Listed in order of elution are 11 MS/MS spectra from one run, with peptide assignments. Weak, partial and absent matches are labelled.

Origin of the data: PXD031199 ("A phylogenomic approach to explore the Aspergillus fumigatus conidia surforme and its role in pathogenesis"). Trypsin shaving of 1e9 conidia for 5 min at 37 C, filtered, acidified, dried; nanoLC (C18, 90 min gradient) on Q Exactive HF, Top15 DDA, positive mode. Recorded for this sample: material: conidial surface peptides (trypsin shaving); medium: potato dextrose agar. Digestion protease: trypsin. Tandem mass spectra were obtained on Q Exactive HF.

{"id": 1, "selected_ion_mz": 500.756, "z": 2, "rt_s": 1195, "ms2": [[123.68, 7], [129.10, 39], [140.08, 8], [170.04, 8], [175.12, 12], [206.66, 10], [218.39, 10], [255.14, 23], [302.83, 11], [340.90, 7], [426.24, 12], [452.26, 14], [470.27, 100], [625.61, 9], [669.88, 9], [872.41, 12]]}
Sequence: KDATDPTPR
Confidence: 85%
Bond coverage: 3 of 8; Specificity: one end was not made by the enzyme; Residues the ladder does not order: D2-D5, P6-P8
Fragment matches: 175.12: y1, 255.14: y2-NH3, 452.26: y4-H2O, 470.27: y4, 872.41: y8

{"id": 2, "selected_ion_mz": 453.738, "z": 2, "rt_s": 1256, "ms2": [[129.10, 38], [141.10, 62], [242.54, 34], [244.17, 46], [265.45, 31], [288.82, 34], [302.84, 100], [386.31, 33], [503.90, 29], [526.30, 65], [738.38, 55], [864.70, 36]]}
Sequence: APPDPNAPK
Confidence: 90%
Bond coverage: 3 of 8; Residues the ladder does not order: A1-P2, P3-D4, P5-A7, P8-K9
Fragment matches: 129.10: y1-H2O, 141.10: a2, 244.17: y2, 526.30: y5, 738.38: y7

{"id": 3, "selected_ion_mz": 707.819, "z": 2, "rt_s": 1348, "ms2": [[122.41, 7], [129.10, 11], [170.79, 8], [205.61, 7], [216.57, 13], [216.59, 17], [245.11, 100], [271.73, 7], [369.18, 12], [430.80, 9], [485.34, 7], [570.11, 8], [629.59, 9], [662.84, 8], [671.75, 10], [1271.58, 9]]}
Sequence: KASDVNYMFNPE
Confidence: 60%
Fragment matches: 245.11: y2

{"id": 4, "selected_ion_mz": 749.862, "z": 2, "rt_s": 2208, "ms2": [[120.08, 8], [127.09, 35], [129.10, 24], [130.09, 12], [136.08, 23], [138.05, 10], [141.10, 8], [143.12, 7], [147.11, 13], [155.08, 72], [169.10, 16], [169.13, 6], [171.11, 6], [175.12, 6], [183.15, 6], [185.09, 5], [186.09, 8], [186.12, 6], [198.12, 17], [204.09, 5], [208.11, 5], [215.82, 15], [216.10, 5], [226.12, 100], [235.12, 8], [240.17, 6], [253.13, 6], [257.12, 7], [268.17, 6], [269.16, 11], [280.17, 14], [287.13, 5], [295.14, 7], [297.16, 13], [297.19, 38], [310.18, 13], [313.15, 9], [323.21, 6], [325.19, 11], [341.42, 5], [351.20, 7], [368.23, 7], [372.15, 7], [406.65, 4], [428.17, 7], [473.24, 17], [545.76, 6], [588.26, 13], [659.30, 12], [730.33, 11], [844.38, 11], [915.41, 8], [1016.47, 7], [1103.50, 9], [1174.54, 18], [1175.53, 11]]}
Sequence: GPAVASTANAADYYK
Confidence: 99%
Bond coverage: 13 of 14; Specificity: one end was not made by the enzyme; Residues the ladder does not order: G1-P2
Fragment matches: 127.09: a2, 129.10: y1-H2O, 130.09: y1-NH3, 136.08: immonium Y, 141.10: internal PA-CO, 143.12: internal AV-CO, 147.11: y1, 155.08: b2, 169.10: internal PA, 171.11: internal AV, 186.09: internal AN, 198.12: a3, 208.11: b3-H2O, 226.12: b3, 257.12: internal ANA, 268.17: internal PAV, 287.13: internal TAN, 297.19: a4, 310.18: y2, 325.19: b4, 372.15: internal NAAD, 473.24: y3, 588.26: y4, 659.30: y5, 730.33: y6, 844.38: y7, 915.41: y8, 1016.47: y9, 1103.50: y10, 1174.54: y11

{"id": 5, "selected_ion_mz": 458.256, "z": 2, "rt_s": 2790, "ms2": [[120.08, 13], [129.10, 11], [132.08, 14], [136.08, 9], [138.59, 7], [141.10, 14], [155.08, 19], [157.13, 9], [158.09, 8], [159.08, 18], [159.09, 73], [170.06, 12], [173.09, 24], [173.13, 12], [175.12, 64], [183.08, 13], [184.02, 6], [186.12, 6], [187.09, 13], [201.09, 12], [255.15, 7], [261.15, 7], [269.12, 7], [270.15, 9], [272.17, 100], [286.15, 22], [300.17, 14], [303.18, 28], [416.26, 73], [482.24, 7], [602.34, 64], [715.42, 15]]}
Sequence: EALWIQR
Confidence: 99%
Bond coverage: 5 of 6; Specificity: one end was not made by the enzyme; Residues the ladder does not order: E1-A2
Fragment matches: 158.09: y1-NH3, 159.09: immonium W, 173.09: a2, 175.12: y1, 183.08: b2-H2O, 201.09: b2, 286.15: y2-NH3, 300.17: internal LW, 303.18: y2, 416.26: y3, 482.24: b4-H2O, 602.34: y4, 715.42: y5

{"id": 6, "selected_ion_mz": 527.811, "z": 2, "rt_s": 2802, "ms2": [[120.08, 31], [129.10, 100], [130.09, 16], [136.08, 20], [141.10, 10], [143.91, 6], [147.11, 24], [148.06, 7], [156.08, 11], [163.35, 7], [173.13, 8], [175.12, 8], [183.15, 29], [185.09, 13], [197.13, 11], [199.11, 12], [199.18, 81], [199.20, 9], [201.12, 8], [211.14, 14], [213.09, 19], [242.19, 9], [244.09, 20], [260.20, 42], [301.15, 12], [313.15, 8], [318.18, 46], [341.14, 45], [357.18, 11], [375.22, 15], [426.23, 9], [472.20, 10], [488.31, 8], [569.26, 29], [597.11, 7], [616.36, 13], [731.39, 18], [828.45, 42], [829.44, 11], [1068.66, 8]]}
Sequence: IIPDQLDLK
Confidence: 99%
Bond coverage: 7 of 8; Specificity: one end was not made by the enzyme; Residues the ladder does not order: none
Fragment matches: 129.10: y1-H2O, 130.09: y1-NH3, 147.11: y1, 199.18: a2, 242.19: y2-H2O, 260.20: y2, 341.14: internal PDQ, 375.22: y3, 472.20: internal DQLD, 488.31: y4, 569.26: internal PDQLD, 616.36: y5, 731.39: y6, 828.45: y7

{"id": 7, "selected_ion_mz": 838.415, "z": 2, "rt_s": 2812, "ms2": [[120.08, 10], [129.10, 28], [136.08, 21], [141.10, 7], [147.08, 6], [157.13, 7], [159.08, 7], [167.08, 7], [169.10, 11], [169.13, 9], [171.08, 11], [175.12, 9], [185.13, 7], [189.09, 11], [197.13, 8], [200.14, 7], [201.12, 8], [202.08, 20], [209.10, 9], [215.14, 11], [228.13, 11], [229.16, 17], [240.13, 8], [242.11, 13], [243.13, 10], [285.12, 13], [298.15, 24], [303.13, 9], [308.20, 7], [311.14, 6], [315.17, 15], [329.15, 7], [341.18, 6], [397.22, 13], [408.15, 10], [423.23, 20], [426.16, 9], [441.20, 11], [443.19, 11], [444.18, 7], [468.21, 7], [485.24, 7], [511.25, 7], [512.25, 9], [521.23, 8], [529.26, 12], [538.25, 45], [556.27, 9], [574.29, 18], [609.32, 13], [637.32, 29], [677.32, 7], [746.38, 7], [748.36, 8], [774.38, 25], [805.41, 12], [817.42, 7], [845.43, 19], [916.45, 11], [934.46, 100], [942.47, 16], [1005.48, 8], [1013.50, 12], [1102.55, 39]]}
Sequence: ASTSNLPAPPLDDVHAA
Confidence: 90%
Bond coverage: 7 of 16; Specificity: one end was not made by the enzyme; Residues the ladder does not order: A1-S2, T3-L6, P9-D12, H15-A17
Fragment matches: 159.08: b2, 242.11: b3-H2O, 285.12: internal TSN-H2O, 298.15: y3, 303.13: internal TSN, 308.20: internal PPL, 315.17: internal SNL, 329.15: b4-H2O, 397.22: y4, 423.23: internal PPLD, 441.20: internal PLDD, 443.19: b5-H2O, 444.18: b5-NH3, 512.25: y5, 538.25: internal PPLDD, 556.27: b6-H2O, 574.29: b6, 637.32: internal PPLDDV, 677.32: internal PLDDVH, 916.45: y9-H2O, 934.46: y9, 1005.48: y10, 1102.55: y11

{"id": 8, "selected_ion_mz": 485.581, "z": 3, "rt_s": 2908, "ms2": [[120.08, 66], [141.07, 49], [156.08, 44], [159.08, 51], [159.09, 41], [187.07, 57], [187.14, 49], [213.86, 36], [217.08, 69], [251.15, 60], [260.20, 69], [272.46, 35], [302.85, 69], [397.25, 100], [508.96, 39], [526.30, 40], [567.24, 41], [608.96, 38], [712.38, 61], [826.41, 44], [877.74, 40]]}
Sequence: LGEDTLNWEHLK
Confidence: 90%
Bond coverage: 5 of 11; Specificity: one end was not made by the enzyme; Residues the ladder does not order: L1-L6, L11-K12
Fragment matches: 159.09: immonium W, 260.20: y2, 397.25: y3, 526.30: y4, 712.38: y5, 826.41: y6

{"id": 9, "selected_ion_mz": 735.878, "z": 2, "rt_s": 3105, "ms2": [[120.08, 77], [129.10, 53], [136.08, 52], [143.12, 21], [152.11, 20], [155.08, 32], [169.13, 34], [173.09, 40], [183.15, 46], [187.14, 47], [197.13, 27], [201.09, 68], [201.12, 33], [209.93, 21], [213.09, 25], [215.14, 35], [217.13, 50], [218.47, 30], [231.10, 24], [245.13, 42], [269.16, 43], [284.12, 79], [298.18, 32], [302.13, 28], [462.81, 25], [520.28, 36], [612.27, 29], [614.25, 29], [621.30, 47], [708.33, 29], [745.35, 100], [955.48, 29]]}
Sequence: AETITPIPYDTHI
Confidence: 85%
Bond coverage: 5 of 12; Specificity: one end was not made by the enzyme; Residues the ladder does not order: A1-E2, I4-T5, P6-I7, P8-T11, H12-I13
Fragment matches: 136.08: immonium Y, 173.09: a2, 201.09: b2, 269.16: y2, 284.12: b3-H2O, 302.13: b3, 745.35: y6, 955.48: y8

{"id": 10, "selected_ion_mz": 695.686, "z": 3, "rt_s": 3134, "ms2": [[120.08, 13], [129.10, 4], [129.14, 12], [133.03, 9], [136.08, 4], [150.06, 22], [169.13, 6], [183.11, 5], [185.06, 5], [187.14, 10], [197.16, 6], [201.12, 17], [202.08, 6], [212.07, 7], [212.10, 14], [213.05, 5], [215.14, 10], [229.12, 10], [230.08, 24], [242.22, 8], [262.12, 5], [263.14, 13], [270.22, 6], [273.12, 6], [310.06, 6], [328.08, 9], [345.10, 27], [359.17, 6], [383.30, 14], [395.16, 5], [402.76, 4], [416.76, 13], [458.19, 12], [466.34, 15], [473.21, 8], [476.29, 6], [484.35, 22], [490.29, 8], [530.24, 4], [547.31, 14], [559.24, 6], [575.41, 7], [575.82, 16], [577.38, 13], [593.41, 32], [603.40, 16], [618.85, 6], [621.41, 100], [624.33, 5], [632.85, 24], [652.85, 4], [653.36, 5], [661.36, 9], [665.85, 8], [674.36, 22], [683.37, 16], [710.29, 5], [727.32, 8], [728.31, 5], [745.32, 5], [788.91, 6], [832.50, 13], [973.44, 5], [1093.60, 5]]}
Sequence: DPNLFGGFGSNASPFVIAFK
Confidence: 30%
Fragment matches: 120.08: immonium F, 129.10: y1-H2O, 183.11: y3²⁺, 490.29: y9²⁺, 547.31: y10²⁺, 577.38: y5, 1093.60: y10

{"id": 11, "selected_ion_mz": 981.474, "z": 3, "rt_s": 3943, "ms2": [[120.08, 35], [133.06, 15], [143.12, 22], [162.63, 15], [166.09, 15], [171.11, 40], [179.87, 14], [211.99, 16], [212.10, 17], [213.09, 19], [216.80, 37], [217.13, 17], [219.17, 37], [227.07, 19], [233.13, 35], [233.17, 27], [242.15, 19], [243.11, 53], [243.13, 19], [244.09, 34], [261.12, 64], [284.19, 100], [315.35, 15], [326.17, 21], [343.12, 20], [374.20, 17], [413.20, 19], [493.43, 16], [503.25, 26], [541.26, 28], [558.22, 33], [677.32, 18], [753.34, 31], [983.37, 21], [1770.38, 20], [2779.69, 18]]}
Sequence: GLLIPDLSQPDPNDNSNEPYLEFLQN
Confidence: 60%
Fragment matches: 120.08: immonium F, 133.06: y1, 143.12: a2, 171.11: b2, 243.11: y2-H2O, 244.09: y2-NH3, 261.12: y2, 284.19: b3, 326.17: internal IPD, 374.20: y3, 413.20: internal PDLS, 503.25: internal EPYL, 541.26: internal PDLSQ